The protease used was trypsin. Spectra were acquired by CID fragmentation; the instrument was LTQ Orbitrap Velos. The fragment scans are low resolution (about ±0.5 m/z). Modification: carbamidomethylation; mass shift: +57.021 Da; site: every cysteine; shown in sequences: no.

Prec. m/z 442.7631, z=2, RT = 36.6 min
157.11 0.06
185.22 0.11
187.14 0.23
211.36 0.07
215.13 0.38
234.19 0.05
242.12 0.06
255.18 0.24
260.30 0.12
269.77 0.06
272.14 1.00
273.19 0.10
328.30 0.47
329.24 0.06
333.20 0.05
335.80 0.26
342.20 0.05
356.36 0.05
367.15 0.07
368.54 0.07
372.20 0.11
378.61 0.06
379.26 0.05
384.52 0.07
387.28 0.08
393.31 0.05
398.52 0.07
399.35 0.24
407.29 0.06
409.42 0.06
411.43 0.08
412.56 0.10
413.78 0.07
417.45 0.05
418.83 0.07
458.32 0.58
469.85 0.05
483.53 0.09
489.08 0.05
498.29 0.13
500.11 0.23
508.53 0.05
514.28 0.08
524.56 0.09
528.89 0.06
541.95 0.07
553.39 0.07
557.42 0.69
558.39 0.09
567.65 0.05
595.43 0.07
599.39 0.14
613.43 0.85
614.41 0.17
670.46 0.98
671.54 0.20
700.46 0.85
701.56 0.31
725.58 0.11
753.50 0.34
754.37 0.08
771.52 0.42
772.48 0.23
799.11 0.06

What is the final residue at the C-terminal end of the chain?
That is arginine (R).

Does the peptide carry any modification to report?
No modification to report.

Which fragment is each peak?
y2 at 272.14 | y3 at 387.28 | y4 at 458.32 | y5 at 557.42 | y6 at 670.46 | y6^2 at 335.80 | b2 at 215.13 | b3 at 328.30 | b5 at 498.29 | b6 at 613.43 | y1-H2O at 157.11 | y2-NH3 at 255.18 | b4-H2O at 409.42 | b6-H2O at 595.43 | a2 at 187.14 | a4 at 399.35 | y5 13C at 558.39 | b6 13C at 614.41 | y6 13C at 671.54

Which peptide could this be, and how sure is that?
1. TLLVADPR, 85%
2. something unlisted, 15%